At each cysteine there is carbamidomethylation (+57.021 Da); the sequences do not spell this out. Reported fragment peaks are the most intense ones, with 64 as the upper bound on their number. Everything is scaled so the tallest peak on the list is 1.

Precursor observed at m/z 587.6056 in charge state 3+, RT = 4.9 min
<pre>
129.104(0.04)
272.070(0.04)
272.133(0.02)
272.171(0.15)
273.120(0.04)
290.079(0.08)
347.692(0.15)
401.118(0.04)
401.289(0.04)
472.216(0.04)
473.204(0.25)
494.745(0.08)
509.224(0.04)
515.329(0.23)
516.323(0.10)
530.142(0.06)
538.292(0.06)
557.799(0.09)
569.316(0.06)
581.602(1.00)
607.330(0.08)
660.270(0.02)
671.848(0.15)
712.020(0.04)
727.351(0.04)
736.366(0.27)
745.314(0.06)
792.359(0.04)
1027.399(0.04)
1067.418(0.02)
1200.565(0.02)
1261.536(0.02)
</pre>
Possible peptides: {"ECEEVKYEHREPR": "99%"}
Elemental formula: C73H113N23O26S | Mass error: +0.1 ppm | Share of listed intensity explained: 63% | Bond coverage: 6 of 12 | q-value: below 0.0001 | Order not shown by the fragments: E1-C2, K6-E8, H9-E11, P12-R13
What each peak is:
| m/z | ion |
|---|---|
| 581.602 | parent-H2O+++ |
| 736.366 | y11++ |
| 347.692 | y5++ |
| 671.848 | y10++ |
| 272.171 | y2+ |
| 557.799 | y8++ |
| 290.079 | b2+ |
| 607.330 | y9++ |
| 745.314 | b11++ |
| 272.070 | b2-H2O+ |
| 401.118 | b3-H2O+ |
| 727.351 | y11-H2O++ |
| 1067.418 | b8+ |

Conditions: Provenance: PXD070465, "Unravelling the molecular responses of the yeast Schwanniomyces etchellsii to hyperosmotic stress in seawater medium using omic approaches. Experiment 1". Experimental condition: organism: Schwanniomyces etchellsii; strain: CECT 11406; material: yeast cells. Proteins were subjected to digestion with trypsin. Data acquired on TripleTOF 6600+.